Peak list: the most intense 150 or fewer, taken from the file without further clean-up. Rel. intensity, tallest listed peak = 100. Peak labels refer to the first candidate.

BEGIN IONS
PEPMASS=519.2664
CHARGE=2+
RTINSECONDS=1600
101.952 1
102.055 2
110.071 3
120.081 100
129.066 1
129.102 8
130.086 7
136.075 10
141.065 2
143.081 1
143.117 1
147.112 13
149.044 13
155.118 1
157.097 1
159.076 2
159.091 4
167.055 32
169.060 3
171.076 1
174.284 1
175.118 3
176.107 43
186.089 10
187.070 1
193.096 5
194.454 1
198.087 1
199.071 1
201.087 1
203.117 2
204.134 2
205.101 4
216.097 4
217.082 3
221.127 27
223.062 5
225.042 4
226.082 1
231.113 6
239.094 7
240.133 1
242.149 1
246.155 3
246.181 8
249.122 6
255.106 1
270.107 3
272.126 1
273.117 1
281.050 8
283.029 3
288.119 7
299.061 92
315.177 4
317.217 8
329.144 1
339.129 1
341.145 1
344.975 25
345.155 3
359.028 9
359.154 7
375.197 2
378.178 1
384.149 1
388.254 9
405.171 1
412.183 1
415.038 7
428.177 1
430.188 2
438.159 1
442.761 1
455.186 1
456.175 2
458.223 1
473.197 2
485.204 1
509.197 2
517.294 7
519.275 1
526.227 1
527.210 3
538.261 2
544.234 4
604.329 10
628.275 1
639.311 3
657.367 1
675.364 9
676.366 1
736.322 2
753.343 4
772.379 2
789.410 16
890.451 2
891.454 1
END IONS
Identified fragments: 147.112 -> y1, 246.181 -> y2, 317.217 -> y3, 388.254 -> y4, 517.294 -> y5, 604.329 -> y6, 675.364 -> y7, 789.410 -> y8, 890.451 -> y9, 249.122 -> b2, 129.102 -> y1-H2O, 130.086 -> y1-NH3, 772.379 -> y8-NH3, 231.113 -> b2-H2O, 345.155 -> b3-H2O, 221.127 -> a2, 242.149 -> int AAV, 255.106 -> int NAS-H2O, 270.107 -> int ASE-H2O, 272.126 -> int EAA, 273.117 -> int NAS, 288.119 -> int ASE, 359.154 -> int ASEA, 102.055 -> imm E, 120.081 -> imm F, 676.366 -> y7 isotope, 891.454 -> y9 isotope
Interpretation: FTNASEAAVK
Confidence: 99%
PTMs: none
Mass error: -0.7 ppm
Protein match: V-type proton ATPase subunit E (HMPREF9195_00221, A0AA87NSX1)

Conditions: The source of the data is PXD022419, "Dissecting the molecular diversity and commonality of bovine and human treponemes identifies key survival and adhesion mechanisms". Sample conditions: material: cell pellet. Peptides were generated by digestion with trypsin. Acquisition was done on Q Exactive.